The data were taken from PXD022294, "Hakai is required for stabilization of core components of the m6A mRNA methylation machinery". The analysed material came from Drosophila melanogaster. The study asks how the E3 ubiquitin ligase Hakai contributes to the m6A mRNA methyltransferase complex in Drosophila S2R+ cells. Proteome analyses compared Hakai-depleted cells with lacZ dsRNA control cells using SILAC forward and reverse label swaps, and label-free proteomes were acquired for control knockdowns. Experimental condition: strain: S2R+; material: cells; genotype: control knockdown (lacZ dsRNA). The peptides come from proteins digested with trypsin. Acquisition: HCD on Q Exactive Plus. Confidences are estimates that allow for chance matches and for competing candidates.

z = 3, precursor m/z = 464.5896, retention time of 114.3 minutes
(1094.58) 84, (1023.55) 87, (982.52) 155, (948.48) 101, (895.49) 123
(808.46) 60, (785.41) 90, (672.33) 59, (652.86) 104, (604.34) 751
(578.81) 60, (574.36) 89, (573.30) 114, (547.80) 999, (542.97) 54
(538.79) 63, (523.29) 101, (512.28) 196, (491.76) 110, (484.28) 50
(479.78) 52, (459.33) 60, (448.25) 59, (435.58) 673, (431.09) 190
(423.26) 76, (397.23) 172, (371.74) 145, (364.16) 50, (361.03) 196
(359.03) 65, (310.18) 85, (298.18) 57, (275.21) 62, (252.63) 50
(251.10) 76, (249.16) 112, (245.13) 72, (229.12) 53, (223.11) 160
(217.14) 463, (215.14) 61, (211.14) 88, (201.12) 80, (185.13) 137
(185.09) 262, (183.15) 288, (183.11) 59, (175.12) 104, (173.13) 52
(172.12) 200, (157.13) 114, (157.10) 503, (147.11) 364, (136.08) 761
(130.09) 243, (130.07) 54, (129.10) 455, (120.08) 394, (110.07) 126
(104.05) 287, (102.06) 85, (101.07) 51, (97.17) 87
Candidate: SPIATEVRDLYK
Chance of being right: 0.99
Lower-ranked matches: n/a
Modifications: none
Share of listed intensity explained: 61%
Cleavages seen: 8 of 11
From protein: Lipid scramblase CLPTM1L (Dmel\CG4332, Q9VYG3)
Position in protein: 61-72
Fragment matches: 547.80 -> y9^2; 136.08 -> imm. Y; 604.34 -> y10^2; 435.58 -> y11^3; 157.10 -> a2; 129.10 -> y1-H2O; 147.11 -> y1; 183.15 -> PI-CO internal; 185.09 -> b2; 130.09 -> y1-NH3; 512.28 -> y8^2; 397.23 -> y6^2; 185.13 -> IA internal; 157.13 -> IA-CO internal; 652.86 -> y11^2; 211.14 -> PI internal; 1023.55 -> y8; 102.06 -> imm. E; 310.18 -> y2; 1094.58 -> y9; 201.12 -> EV-CO internal; 423.26 -> y3; 538.79 -> y9-H2O^2; 298.18 -> b3; 229.12 -> EV internal; 484.28 -> VRDL internal